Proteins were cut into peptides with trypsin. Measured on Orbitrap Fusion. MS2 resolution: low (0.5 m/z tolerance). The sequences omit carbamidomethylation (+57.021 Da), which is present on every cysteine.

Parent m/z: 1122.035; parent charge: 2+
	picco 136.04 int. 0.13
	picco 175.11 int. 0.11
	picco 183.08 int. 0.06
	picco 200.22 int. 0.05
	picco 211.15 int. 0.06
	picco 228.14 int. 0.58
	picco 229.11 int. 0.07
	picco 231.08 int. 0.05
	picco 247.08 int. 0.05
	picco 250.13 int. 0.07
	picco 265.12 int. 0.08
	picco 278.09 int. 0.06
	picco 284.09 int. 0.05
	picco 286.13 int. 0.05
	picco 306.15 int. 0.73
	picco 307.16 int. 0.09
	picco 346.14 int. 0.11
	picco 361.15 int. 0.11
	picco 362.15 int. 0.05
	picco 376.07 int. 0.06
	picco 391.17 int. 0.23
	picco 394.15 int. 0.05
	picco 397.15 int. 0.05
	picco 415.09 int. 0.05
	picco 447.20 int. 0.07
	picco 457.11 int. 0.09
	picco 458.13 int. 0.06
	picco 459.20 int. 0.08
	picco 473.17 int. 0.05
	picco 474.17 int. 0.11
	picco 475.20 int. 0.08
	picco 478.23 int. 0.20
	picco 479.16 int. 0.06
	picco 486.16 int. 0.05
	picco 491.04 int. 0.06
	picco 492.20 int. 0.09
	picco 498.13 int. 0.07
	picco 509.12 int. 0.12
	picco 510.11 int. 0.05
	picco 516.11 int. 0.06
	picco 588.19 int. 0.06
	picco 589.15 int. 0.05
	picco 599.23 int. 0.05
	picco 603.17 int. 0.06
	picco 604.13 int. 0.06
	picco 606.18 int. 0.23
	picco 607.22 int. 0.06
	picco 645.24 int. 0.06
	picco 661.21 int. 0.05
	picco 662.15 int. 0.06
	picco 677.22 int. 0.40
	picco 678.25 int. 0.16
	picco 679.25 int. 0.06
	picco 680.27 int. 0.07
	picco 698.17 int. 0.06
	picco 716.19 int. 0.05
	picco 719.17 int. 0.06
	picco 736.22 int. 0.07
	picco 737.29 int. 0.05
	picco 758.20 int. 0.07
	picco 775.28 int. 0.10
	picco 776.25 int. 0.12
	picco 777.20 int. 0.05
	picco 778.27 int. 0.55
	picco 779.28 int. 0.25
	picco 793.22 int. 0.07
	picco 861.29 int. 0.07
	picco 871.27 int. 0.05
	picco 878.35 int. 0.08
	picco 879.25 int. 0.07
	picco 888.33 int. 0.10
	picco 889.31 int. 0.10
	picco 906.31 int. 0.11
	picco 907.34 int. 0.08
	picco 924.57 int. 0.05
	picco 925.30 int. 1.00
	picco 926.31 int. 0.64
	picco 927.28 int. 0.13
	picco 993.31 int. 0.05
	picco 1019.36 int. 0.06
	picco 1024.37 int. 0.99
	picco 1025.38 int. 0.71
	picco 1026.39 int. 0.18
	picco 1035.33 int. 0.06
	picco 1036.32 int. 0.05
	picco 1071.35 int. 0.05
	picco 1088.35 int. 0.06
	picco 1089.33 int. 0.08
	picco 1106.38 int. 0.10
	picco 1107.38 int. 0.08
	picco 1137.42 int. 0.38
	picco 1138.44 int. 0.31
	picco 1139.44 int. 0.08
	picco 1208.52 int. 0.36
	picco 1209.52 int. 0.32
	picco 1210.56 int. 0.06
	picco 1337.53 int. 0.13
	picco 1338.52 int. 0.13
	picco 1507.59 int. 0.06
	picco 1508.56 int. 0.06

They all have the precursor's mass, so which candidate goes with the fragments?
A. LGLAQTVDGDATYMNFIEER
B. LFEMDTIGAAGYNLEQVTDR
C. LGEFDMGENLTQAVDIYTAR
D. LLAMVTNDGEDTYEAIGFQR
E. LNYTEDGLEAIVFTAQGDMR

LNYTEDGLEAIVFTAQGDMR, listed as E.

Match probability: 0.99
Fragment annotation: 136.04 = imm. Y; 175.11 = y1; 211.15 = b2-NH3; 228.14 = b2; 306.15 = y2; 391.17 = b3; 474.17 = b4-H2O; 478.23 = y4; 479.16 = y4 iso1; 492.20 = b4; 588.19 = y5-H2O; 603.17 = b5-H2O; 606.18 = y5; 607.22 = y5 iso1; 677.22 = y6; 678.25 = y6 iso1; 719.17 = b6-NH3; 736.22 = b6; 775.28 = b7-H2O; 776.25 = b7-NH3; 777.20 = b7-NH3 iso1; 778.27 = y7; 779.28 = y7 iso1; 793.22 = b7; 878.35 = a8; 888.33 = b8-H2O; 889.31 = b8-NH3; 906.31 = b8; 925.30 = y8; 926.31 = y8 iso1; 1024.37 = y9; 1025.38 = y9 iso1; 1035.33 = b9; 1088.35 = b10-H2O; 1089.33 = b10-NH3; 1106.38 = b10; 1107.38 = b10 iso1; 1137.42 = y10; 1138.44 = y10 iso1; 1208.52 = y11; 1209.52 = y11 iso1; 1337.53 = y12; 1338.52 = y12 iso1; 1507.59 = y14; 1508.56 = y14 iso1